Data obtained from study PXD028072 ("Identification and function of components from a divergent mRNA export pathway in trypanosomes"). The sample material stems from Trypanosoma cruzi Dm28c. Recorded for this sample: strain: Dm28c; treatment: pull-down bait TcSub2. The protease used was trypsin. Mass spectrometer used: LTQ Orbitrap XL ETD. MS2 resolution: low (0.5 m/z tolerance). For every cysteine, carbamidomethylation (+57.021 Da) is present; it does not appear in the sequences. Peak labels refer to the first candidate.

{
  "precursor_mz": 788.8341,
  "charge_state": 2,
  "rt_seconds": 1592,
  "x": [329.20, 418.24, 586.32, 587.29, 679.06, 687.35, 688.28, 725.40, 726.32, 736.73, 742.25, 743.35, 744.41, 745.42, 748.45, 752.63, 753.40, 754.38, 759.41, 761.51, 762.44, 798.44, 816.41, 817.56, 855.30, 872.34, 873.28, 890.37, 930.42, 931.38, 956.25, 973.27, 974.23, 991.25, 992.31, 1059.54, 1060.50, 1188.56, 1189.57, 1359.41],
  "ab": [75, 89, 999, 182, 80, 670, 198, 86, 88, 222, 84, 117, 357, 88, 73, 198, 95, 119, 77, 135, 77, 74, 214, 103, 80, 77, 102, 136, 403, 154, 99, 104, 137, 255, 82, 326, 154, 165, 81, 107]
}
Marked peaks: 418.24 is y4 | 586.32 is y6 | 687.35 is y7 | 816.41 is y8 | 930.42 is y9 | 1059.54 is y10 | 1188.56 is y11 | 890.37 is b8 | 991.25 is b9 | 1359.41 is b13 | 329.20 is y3-H2O | 798.44 is y8-H2O | 872.34 is b8-H2O | 873.28 is b8-NH3 | 973.27 is b9-H2O | 974.23 is b9-NH3 | 587.29 is y6 isotope | 688.28 is y7 isotope | 817.56 is y8 isotope | 931.38 is y9 isotope | 992.31 is b9 isotope | 1060.50 is y10 isotope | 1189.57 is y11 isotope
Match: SN(+0.98)GEEENETPAAEAK
Estimated confidence: low
Alternative assignments: SNGEEEN(+0.98)ETPAAEAK - very low
The peaks do not settle the modification site.